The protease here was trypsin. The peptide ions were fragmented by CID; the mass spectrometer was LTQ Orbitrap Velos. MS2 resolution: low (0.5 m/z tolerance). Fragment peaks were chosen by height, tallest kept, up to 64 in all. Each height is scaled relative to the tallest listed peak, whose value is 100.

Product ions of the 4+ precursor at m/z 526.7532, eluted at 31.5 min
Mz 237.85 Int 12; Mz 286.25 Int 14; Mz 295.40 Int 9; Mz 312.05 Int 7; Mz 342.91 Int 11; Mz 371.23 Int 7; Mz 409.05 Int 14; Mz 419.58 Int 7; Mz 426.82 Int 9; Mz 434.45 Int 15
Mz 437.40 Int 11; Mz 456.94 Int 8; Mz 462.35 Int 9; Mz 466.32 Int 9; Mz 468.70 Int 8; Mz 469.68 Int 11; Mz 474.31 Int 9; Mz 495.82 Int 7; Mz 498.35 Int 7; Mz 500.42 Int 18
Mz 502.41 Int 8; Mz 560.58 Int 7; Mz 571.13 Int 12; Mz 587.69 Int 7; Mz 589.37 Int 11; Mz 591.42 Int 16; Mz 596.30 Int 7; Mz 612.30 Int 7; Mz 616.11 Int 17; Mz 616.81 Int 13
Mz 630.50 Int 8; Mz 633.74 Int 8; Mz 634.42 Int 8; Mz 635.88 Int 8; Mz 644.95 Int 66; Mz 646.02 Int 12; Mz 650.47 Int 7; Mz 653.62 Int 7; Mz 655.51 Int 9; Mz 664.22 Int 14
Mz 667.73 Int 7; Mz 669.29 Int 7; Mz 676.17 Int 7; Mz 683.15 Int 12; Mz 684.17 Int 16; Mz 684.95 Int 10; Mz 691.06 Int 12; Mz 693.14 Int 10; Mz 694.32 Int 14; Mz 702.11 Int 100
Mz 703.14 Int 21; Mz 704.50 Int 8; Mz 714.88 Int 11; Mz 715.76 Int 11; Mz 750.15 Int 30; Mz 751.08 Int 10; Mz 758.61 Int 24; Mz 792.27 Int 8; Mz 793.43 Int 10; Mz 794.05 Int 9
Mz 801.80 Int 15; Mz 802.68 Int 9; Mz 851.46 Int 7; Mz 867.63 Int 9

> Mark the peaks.
312.05	y2
587.69	y9++
644.95	y11++
702.11	y12++
758.61	y13++
801.80	y14++
502.41	b4
589.37	b5
437.40	b8++
635.88	y11-H2O++
371.23	b3-H2O

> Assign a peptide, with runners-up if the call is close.
HHNLSLNGGYQDELVDHR [high]

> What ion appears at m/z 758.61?
The peak at m/z 758.61 belongs to y13++, i.e. the last 13 residues (LNGGYQDELVDHR), charge 2+.

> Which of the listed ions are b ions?
b4, b5 and b8.

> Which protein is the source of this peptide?
Protein CBFA2T2 (Cbfa2t2, O70374), residues 312 to 329.

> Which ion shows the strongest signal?
The peak at m/z 702.11 is assigned to y12++, which represents the last 12 residues (NGGYQDELVDHR), charge 2+.